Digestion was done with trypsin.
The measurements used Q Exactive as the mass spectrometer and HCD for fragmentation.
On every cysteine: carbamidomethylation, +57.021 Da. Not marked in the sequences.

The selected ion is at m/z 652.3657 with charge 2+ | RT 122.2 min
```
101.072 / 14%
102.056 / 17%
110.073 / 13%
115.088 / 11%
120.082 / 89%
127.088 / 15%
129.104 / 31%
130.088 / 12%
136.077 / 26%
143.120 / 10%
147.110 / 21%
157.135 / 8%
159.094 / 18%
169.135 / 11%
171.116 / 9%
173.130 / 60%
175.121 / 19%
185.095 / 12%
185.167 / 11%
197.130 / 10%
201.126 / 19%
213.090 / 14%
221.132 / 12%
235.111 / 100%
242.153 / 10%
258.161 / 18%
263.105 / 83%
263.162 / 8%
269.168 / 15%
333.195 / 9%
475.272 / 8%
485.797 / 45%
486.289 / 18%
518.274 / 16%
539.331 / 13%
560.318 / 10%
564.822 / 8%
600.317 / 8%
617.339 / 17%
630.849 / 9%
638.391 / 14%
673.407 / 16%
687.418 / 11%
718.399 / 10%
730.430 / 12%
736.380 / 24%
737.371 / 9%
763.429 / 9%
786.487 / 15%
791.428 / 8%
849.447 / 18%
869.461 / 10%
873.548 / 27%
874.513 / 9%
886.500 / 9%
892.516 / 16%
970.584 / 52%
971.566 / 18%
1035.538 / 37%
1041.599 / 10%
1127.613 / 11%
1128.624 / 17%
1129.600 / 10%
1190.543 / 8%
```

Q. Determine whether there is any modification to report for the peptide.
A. None.

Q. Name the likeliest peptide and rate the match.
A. DFAPSLLQVWK (99%)

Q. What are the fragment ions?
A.
101.072,imm. Q
120.082,imm. F
129.104,y1-H2O
130.088,y1-NH3
159.094,imm. W
235.111,a2
263.105,b2
333.195,y2
485.797,y8(2+)
560.318,y4
638.391,internal-PSLLQV
673.407,y5
786.487,y6
970.584,y8
1041.599,y9

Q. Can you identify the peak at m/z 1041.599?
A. The peak at m/z 1041.599 is assigned to y9, which represents the last 9 residues (APSLLQVWK), charge 1+.